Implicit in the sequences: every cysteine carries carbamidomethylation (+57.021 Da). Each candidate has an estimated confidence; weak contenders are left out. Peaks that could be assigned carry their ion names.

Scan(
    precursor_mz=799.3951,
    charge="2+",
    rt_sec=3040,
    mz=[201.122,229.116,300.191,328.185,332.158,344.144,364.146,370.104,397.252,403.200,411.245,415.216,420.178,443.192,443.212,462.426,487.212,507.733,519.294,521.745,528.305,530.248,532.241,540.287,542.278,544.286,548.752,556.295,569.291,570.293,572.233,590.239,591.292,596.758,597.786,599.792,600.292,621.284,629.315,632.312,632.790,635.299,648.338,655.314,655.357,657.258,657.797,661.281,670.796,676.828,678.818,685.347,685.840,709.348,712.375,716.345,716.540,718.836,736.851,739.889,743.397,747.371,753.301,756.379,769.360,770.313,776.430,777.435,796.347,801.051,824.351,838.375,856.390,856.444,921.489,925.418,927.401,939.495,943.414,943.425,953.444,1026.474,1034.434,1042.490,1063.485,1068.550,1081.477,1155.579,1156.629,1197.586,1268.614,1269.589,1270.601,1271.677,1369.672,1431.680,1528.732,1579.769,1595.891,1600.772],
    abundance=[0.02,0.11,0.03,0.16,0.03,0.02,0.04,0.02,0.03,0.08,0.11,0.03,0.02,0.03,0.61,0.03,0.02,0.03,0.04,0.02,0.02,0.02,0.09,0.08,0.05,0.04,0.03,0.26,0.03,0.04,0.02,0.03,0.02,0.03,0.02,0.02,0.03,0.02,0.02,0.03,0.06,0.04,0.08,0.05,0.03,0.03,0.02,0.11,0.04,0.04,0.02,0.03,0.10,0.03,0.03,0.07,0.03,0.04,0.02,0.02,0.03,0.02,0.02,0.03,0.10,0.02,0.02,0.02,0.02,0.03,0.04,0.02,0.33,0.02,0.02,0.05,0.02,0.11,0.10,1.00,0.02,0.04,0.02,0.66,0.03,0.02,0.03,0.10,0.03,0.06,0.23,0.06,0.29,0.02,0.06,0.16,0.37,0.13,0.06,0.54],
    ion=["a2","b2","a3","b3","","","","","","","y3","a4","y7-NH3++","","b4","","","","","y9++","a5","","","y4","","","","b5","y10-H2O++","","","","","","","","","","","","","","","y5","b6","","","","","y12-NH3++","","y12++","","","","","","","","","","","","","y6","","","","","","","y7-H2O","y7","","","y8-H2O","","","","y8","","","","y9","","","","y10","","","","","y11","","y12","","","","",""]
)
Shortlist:
  DIVDIVSSNDEHVR: firm, 99%
Chemical formula: C66H108N20O26
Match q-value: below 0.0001
Precursor neutral mass: 1596.776 Da

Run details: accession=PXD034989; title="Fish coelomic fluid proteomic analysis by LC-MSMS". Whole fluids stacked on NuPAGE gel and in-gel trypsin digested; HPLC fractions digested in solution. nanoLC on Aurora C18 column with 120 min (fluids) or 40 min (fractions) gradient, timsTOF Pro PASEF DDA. Proteins were digested with trypsin. The measurements were made on timsTOF Pro.